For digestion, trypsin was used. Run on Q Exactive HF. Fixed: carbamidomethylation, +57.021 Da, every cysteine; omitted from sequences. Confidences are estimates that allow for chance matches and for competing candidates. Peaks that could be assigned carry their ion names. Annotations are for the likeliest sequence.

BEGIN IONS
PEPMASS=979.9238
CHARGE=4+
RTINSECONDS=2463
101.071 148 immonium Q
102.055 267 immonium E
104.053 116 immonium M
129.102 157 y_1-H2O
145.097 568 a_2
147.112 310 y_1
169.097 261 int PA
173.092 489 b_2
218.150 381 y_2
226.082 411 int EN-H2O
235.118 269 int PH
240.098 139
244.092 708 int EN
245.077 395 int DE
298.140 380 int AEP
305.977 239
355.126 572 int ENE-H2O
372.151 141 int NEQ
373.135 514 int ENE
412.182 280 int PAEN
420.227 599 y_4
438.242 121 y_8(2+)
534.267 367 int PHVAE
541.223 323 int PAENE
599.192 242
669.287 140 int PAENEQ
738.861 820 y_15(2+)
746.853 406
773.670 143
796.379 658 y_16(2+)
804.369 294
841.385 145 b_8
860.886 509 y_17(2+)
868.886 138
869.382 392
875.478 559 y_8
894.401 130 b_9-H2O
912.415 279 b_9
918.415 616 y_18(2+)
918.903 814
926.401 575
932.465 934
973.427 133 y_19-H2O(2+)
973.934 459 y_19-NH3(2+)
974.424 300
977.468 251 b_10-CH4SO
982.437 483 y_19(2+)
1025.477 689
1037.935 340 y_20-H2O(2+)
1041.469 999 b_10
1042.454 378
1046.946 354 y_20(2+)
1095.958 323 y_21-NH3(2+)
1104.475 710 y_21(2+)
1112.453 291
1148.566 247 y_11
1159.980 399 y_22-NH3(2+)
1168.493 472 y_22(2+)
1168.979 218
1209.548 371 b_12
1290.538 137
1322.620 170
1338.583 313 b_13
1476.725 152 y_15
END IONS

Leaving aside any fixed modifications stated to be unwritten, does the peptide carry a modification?
Yes, modified as follows: oxidation on M3 and deamidation on N22.

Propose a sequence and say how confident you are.
TAM[Oxidation]STPHVAEPAENEQDEQDEN[Deamidated]GAEASADLRADAMAK 90%

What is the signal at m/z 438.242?
mz=438.242; ion=y_8(2+); description=the last 8 residues (LRADAMAK), charge 2+

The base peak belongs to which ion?
m/z 1041.469 = b_10; the first 10 residues (TAMSTPHVAE), charge 1+.